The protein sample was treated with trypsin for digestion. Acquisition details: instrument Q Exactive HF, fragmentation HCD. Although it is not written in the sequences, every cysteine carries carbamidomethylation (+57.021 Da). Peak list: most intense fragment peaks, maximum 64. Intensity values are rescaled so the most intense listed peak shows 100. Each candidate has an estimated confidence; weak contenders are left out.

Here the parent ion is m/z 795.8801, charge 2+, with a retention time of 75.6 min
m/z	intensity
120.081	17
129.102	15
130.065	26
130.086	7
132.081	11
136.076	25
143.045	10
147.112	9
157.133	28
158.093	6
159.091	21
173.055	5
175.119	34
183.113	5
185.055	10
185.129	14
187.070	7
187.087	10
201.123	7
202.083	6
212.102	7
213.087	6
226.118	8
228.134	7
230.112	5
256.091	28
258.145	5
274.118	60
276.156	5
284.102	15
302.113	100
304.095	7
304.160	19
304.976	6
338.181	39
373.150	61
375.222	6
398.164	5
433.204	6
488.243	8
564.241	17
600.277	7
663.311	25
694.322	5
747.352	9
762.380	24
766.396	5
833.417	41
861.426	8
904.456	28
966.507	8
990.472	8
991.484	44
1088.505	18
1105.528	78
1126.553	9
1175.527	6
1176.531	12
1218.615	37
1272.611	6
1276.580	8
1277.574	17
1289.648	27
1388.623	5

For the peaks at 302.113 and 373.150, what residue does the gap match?
With a residue mass of 71.037, alanine (A) matches the gap of 71.037.

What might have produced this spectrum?
DWALNSAAVVMEER
Probability: 0.99

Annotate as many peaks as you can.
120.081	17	none
129.102	15	none
130.065	26	none
130.086	7	none
132.081	11	none
136.076	25	none
143.045	10	none
147.112	9	none
157.133	28	AL-CO internal
158.093	6	y_1-NH3
159.091	21	imm. W
173.055	5	none
175.119	34	y_1
183.113	5	none
185.055	10	none
185.129	14	AL internal
187.070	7	none
187.087	10	none
201.123	7	none
202.083	6	NS internal
212.102	7	SAA-H2O internal
213.087	6	none
226.118	8	none
228.134	7	LN internal
230.112	5	SAA internal
256.091	28	none
258.145	5	none
274.118	60	a_2
276.156	5	none
284.102	15	b_2-H2O
302.113	100	b_2
304.095	7	none
304.160	19	y_2
304.976	6	none
338.181	39	none
373.150	61	b_3
375.222	6	none
398.164	5	none
433.204	6	y_3
488.243	8	none
564.241	17	y_4
600.277	7	b_5
663.311	25	y_5
694.322	5	none
747.352	9	none
762.380	24	y_6
766.396	5	none
833.417	41	y_7
861.426	8	none
904.456	28	y_8
966.507	8	none
990.472	8	none
991.484	44	y_9
1088.505	18	y_10-NH3
1105.528	78	y_10
1126.553	9	none
1175.527	6	none
1176.531	12	none
1218.615	37	y_11
1272.611	6	y_12-NH3
1276.580	8	none
1277.574	17	none
1289.648	27	y_12
1388.623	5	none

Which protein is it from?
Centrosomal protein of 170 kDa (Cep170, Q6A065), residues 544 to 557.